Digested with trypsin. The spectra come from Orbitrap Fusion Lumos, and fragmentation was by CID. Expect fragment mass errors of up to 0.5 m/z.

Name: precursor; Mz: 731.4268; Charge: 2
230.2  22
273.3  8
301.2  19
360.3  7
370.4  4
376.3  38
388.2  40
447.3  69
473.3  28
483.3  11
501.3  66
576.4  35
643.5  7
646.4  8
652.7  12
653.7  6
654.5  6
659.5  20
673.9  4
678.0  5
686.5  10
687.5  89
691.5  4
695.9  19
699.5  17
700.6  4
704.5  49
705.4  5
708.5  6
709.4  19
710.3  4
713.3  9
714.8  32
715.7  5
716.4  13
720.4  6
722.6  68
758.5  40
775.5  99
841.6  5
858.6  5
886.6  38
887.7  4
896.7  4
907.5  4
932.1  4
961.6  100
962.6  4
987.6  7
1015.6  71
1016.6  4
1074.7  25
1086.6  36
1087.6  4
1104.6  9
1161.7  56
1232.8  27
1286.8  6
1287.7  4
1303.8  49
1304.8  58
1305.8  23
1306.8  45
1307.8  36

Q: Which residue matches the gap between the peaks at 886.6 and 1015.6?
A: The gap comes to 129.0. The residue that fits is glutamate (E), residue mass 129.0.

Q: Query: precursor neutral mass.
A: 1460.839 Da; that is (m/z − 1.00728) times 2.

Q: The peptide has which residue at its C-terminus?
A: Lysine, i.e. K.

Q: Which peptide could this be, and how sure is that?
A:
1) [+229.1629]-ASLWAQEAK[+229.1629] (99%)

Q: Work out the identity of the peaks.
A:
y1+ 376.3
y2+ 447.3
y3+ 576.4
y4+ 704.5
y5+ 775.5
y6+ 961.6
y7+ 1074.7
y8+ 1161.7
b1+ 301.2
b2+ 388.2
b3+ 501.3
b4+ 687.5
b5+ 758.5
b6+ 886.6
b7+ 1015.6
b8+ 1086.6
y4-H2O+ 686.5
b2-H2O+ 370.4
b3-H2O+ 483.3
a1+ 273.3
a2+ 360.3
a3+ 473.3
a4+ 659.5
a6+ 858.6
a7+ 987.6
prec-H2O++ 722.6
y4+ iso1 705.4
b6+ iso1 887.7
y6+ iso1 962.6
b7+ iso1 1016.6
b8+ iso1 1087.6

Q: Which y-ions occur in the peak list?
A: y1, y2, y3, y4, y5, y6, y7 and y8.

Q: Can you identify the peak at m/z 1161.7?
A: m/z 1161.7 represents y8+, namely the last 8 residues (SLWAQEAK), charge 1+.

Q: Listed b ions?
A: b1, b2, b3, b4, b5, b6, b7 and b8.

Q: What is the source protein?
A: Centrosome-associated protein CEP250 (CEP250, Q9BV73), residues 1140 to 1148.